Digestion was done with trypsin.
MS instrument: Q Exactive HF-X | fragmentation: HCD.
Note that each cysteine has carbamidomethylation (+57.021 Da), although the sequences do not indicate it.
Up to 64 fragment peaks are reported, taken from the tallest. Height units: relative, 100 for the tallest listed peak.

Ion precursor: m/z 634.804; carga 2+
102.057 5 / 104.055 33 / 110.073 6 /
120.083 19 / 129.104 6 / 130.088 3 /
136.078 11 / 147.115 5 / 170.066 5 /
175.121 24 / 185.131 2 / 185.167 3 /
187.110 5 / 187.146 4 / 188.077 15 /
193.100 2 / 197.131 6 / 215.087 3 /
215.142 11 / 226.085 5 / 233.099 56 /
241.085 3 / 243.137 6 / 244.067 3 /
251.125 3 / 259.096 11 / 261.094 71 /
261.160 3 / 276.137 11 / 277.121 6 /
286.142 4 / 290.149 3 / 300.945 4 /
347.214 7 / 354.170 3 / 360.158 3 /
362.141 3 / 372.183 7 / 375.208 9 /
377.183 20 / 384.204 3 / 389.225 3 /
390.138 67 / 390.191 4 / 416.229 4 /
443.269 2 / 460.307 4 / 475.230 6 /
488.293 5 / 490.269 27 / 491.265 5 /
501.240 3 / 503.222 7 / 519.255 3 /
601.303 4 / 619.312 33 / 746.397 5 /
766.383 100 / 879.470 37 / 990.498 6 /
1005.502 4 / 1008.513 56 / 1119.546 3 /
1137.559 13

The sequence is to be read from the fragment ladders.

Precursor (2+) at m/z 634.804: neutral mass 1267.593 Da.

The y series is read from the C-terminus and starts from water plus a proton (19.018):
y1 175.121: +156.103 = R
y2 290.149: +115.028 = D
y3 377.183: +87.034 = S
y4 490.269: +113.086 = L/I
y5 619.312: +129.043 = E
y6 766.383: +147.071 = F
y7 879.470: +113.087 = L/I
y8 1008.513: +129.043 = E
y9 1137.559: +129.046 = E
From the last y ion to the intact peptide (MH+): 131.04 = M

b ladder, read from the N-terminal end, beginning with a proton (1.007):
b2 261.094: +260.087 = tentatively E + M, order unknown
b3 390.138: +129.044 = E
b4 503.222: +113.084 = L/I

Assigned peptide MEEIFEISDR, theoretical mass 1267.575 Da. Note that the steps do not separate L from I.

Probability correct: 99%
Fragment ions: 102.057 -> imm(E) | 104.055 -> imm(M) | 120.083 -> imm(F) | 175.121 -> y1 | 215.142 -> int EI-28 | 233.099 -> a2 | 241.085 -> int EE-18 | 243.137 -> int EI | 259.096 -> int EE | 261.094 -> b2 | 277.121 -> int FE | 290.149 -> y2 | 354.170 -> int EEI-18 | 360.158 -> y3-17 | 362.141 -> a3 | 372.183 -> int EEI | 377.183 -> y3 | 390.138 -> b3 | 475.230 -> a4 | 490.269 -> y4 | 503.222 -> b4 | 519.255 -> int EEIF | 601.303 -> y5-18 | 619.312 -> y5 | 766.383 -> y6 | 879.470 -> y7 | 990.498 -> y8-18 | 1008.513 -> y8 | 1119.546 -> y9-18 | 1137.559 -> y9